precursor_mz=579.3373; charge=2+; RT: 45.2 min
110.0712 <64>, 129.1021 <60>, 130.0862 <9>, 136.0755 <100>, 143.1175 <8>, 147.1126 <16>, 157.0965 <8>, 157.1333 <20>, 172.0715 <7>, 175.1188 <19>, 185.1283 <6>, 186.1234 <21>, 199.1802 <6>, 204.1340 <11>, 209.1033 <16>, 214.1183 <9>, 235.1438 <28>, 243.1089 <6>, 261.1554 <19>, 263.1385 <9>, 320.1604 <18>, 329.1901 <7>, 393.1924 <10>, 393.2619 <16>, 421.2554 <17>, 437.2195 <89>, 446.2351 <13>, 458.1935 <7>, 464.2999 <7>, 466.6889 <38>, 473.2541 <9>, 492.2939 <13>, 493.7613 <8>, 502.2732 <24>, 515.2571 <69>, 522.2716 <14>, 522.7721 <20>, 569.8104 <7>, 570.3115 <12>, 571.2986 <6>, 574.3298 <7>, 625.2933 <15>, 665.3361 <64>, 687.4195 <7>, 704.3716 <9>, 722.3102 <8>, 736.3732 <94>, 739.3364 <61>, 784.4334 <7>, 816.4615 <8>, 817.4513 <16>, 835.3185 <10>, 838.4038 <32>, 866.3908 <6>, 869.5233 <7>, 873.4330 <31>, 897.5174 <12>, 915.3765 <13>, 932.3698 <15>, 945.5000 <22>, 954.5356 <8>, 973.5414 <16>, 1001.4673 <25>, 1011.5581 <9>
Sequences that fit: {"AINDRLTIGGK": "good"}
Calculated monoisotopic mass: 1156.6564 Da | Mass error: +3.1 ppm | Share of listed intensity explained: 16% | Bonds covered: 5 of 10 | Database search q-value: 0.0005 | Observed mass: 1156.660 Da
Labelled peaks: 147.1126 is y1 | 204.1340 is y2 | 261.1554 is y3 | 973.5414 is y9 | 185.1283 is b2 | 784.4334 is b7 | 897.5174 is b8 | 954.5356 is b9 | 1011.5581 is b10 | 129.1021 is y1-H2O | 130.0862 is y1-NH3 | 186.1234 is y2-H2O | 157.1333 is a2 | 869.5233 is a8
Likely also present: LGIHAYGNVGR, 2+, precursor 578.81. Ions: 175.1188 is y1 | 421.2554 is b4 | 492.2939 is b5 | 502.2732 is y5 | 665.3361 is y6 | 736.3732 is y7 | 873.4330 is y8

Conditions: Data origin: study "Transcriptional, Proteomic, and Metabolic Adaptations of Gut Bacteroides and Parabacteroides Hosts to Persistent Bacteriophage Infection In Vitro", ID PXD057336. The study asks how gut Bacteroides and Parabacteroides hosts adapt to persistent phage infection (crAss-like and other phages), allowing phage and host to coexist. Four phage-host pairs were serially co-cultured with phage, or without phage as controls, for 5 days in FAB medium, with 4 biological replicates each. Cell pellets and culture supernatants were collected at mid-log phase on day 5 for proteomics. The enzyme used for digestion was trypsin. MS2 spectra: HCD, acquired on Orbitrap Exploris 480.